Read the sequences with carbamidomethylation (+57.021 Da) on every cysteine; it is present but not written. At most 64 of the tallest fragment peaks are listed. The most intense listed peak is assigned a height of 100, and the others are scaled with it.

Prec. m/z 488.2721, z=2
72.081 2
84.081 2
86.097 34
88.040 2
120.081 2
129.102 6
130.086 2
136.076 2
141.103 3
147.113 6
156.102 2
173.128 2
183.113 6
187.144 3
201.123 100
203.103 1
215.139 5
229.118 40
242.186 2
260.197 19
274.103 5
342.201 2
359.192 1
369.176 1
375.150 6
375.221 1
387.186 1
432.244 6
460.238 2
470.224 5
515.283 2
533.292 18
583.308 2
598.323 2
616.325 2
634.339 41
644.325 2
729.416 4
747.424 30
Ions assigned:
84.08 → imm(K-17)
86.10 → imm(L/I)
88.04 → a1
129.10 → y1-18
130.09 → y1-17
147.11 → y1
187.14 → internal-LT-28
201.12 → a2
203.10 → internal-TT
215.14 → internal-LT
229.12 → b2
242.19 → y2-18
260.20 → y2
274.10 → internal-TGD
342.20 → b3
375.15 → internal-TTGD
375.22 → y3
387.19 → internal-TGDL
432.24 → y4
515.28 → y5-18
533.29 → y5
583.31 → b6-18
616.33 → y6-18
634.34 → y6
729.42 → y7-18
747.42 → y7
ID: DLLTTGDLK (near certain, 99%)
Mods: none | Chemical formula: C42H74N10O16 | Monoisotopic mass: 974.5284 Da | Mass error: +1.3 ppm | Matched intensity: 92% | Protein: Peroxisomal ATPase PEX1 (SMACR_08047, A0A8S8ZSN9) | Position in protein: 300-308 | Organism: Sordaria macrospora | Order taken from the database: D1-L2

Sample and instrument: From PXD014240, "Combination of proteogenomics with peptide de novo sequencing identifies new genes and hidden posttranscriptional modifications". Sample: Sordaria macrospora. Recorded for this sample: strain: R19027 (wild type); genotype: wild type; genome: PRJNA391581; material: mycelium; time: 7 days; medium: BMM liquid medium; method: trypsin digestion, pH 8. Protease for the digest: trypsin.